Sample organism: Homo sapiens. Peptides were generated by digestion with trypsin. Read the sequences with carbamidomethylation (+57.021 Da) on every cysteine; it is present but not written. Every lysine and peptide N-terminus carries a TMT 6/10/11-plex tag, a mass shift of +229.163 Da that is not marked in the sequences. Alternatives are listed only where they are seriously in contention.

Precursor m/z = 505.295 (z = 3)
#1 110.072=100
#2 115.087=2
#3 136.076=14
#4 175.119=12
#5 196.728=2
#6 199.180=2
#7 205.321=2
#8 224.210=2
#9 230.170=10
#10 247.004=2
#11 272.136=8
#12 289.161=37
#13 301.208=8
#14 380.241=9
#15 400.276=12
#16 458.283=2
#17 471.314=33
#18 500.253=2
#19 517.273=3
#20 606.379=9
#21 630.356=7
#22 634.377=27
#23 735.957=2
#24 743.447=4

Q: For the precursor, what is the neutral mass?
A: The calculation (m/z − 1.00728) × 3 returns 1512.863 Da.

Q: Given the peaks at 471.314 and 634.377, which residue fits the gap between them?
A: Difference 163.063, in line with tyrosine (Y) (residue mass 163.063).

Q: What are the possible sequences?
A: AVAYHLIIDNR (99%)

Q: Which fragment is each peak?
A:
ion	m/z
imm H	110.072
y2	289.161
b3	471.314
b4	634.377
imm Y	136.076
b2	400.276
y1	175.119
cleaved tag	230.170
a4	606.379
b1	301.208
y2-NH3	272.136
y5	630.356
y6	743.447
y4	517.273

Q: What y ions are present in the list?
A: y1, y2, y4, y5 and y6.

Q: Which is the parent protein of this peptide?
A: 5'-AMP-activated protein kinase catalytic subunit alpha-2 (PRKAA2, P54646), residues 321 to 331; it is shared, with other genes numbering 1.

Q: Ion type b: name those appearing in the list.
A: b1, b2, b3 and b4.